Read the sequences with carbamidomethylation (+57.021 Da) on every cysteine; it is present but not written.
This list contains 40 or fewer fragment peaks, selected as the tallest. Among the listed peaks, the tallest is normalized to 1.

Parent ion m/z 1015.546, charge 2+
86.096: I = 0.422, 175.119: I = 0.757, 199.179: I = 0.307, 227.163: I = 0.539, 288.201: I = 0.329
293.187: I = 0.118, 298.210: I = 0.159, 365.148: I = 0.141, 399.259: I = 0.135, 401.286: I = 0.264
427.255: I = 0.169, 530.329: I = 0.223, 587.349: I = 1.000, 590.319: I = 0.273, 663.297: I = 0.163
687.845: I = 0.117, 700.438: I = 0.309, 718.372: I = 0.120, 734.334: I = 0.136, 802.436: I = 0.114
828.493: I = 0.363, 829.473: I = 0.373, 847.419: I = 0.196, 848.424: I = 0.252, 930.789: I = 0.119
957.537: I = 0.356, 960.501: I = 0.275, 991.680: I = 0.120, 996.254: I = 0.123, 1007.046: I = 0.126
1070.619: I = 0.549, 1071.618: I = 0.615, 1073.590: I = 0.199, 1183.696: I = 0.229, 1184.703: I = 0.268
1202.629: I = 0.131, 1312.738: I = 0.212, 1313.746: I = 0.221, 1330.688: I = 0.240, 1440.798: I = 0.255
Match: LLAEYQEILEQIGELIR
How sure: fairly high, 90%
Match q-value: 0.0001 | Protein match: DNA gyrase subunit A (gyrA, A0ABR6V7E7) | Location: 475-491 | Protein's organism: Pseudomonas taiwanensis | Observed mass: 2029.077 Da
Peak assignments:
m/z 175.12: y1
m/z 288.20: y2
m/z 401.29: y3
m/z 530.33: y4
m/z 587.35: y5
m/z 700.44: y6
m/z 828.49: y7
m/z 957.54: y8
m/z 1070.62: y9
m/z 1183.70: y10
m/z 1312.74: y11
m/z 1440.80: y12
m/z 802.44: y13++
m/z 298.21: b3
m/z 427.26: b4
m/z 590.32: b5
m/z 718.37: b6
m/z 847.42: b7
m/z 960.50: b8
m/z 1073.59: b9
m/z 1202.63: b10
m/z 1330.69: b11
m/z 199.18: a2
m/z 399.26: a4
m/z 1007.05: parent-NH3++
m/z 86.10: Imm-L/I
m/z 1071.62: y9 isotope
m/z 1184.70: y10 isotope
m/z 1313.75: y11 isotope

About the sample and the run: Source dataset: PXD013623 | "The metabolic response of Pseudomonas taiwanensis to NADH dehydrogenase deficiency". Material from Pseudomonas taiwanensis was analysed. Recorded for this sample: strain: VLB120; material: cells. Proteolytic enzyme: trypsin. The spectra were recorded on 6550 iFunnel Q-TOF LC/MS.